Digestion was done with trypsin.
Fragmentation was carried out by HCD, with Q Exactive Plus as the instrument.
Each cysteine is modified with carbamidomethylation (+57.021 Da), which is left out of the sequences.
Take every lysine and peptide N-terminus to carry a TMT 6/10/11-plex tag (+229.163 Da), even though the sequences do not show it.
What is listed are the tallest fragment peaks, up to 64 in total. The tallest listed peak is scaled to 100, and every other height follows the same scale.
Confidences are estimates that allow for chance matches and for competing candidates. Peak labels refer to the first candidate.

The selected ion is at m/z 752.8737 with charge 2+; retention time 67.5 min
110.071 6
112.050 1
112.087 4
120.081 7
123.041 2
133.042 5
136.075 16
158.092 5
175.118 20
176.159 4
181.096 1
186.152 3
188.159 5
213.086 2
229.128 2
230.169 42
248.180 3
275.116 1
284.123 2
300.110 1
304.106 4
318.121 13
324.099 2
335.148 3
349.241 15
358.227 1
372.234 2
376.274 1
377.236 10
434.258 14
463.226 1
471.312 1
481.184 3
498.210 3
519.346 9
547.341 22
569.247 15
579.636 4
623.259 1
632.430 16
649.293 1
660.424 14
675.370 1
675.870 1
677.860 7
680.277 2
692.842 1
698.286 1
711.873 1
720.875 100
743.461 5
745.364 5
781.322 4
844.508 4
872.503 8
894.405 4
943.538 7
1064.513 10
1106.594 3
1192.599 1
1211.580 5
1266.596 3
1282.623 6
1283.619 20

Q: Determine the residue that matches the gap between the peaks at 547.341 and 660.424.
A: The distance between the peaks is 113.083, which fits the residue mass of leucine or isoleucine (L/I), 113.084.

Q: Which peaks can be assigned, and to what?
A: 175.118 = y1, 335.148 = y2, 498.210 = y3, 569.247 = y4, 698.286 = y5, 377.236 = b1, 434.258 = b2, 547.341 = b3, 660.424 = b4, 158.092 = y1-NH3, 318.121 = y2-NH3, 481.184 = y3-NH3, 680.277 = y5-H2O, 781.322 = y6-CH4SO, 894.405 = y7-CH4SO, 1064.513 = y9-CH4SO, 743.461 = b5-CH4SO, 872.503 = b6-CH4SO, 943.538 = b7-CH4SO, 349.241 = a1, 519.346 = a3, 632.430 = a4, 720.875 = prec-CH4SO++, 112.087 = R-NH3 immonium, 120.081 = F immonium, 133.042 = C(cam) immonium, 136.075 = Y immonium, 230.169 = cleaved tag

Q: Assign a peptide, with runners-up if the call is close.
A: FGLIM(ox)EAYCR
Posterior probability: 99%

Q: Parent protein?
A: Phosphatidylinositol 4,5-bisphosphate 3-kinase catalytic subunit delta isoform (Pik3cd, O35904), residues 663 to 672; number of other genes with the same peptide: 1.

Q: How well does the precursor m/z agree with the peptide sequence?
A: The calculated m/z equals 752.8781; accordingly, the error equals -5.9 ppm.